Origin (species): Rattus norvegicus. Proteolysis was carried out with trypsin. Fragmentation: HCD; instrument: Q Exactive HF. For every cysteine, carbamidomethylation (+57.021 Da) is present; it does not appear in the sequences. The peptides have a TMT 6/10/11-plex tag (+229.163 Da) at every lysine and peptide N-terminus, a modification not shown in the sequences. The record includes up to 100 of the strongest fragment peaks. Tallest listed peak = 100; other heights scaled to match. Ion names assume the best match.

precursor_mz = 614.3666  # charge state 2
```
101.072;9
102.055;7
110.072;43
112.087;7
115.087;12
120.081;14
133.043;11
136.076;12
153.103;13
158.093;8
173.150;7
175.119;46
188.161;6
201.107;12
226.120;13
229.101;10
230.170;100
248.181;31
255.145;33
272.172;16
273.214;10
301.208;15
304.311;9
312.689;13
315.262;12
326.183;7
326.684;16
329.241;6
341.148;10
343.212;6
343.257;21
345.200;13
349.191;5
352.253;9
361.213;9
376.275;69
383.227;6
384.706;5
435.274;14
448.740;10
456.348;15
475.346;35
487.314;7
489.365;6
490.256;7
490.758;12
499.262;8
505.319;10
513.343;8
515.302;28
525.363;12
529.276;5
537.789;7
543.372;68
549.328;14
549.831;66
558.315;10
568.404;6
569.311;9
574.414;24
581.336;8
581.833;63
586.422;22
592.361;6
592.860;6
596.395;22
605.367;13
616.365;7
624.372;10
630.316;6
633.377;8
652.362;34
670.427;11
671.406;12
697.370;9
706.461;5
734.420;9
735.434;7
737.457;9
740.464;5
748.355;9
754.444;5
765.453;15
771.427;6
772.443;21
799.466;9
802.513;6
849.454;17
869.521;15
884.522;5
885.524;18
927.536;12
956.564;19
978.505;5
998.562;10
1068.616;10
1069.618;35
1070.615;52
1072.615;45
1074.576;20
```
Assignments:
101.072,Imm-Q
102.055,Imm-E
112.087,Imm-R-NH3
158.093,y1-NH3
175.119,y1
230.170,whole tag
255.145,y2-NH3
272.172,y2
273.214,a1
301.208,b1
326.183,y3-NH3
343.212,y3
558.315,b3
605.367,precursor-H2O^2+
670.427,y6
671.406,b4
754.444,b5-H2O
772.443,b5
799.466,y7
885.524,b6
927.536,y8
956.564,b7
Peptide matches:
1. AQELTLAPR 99%
Formula: C51[13C]4H95N14[15N]O16 | Theoretical neutral mass: 1226.7186 Da | Error: +0.1 ppm | Intensity explained: 24% | Bond coverage: 8 of 8 | Taxon: Rattus norvegicus | Precursor neutral mass: 1226.719 Da
Likely interfering peptide: AMHQAQTMEGCSSPMVVK, 4+, precursor 613.31. Ions: y1 376.275, y2 475.346, b3 569.311, y3 574.414, b4 697.370, y5 802.513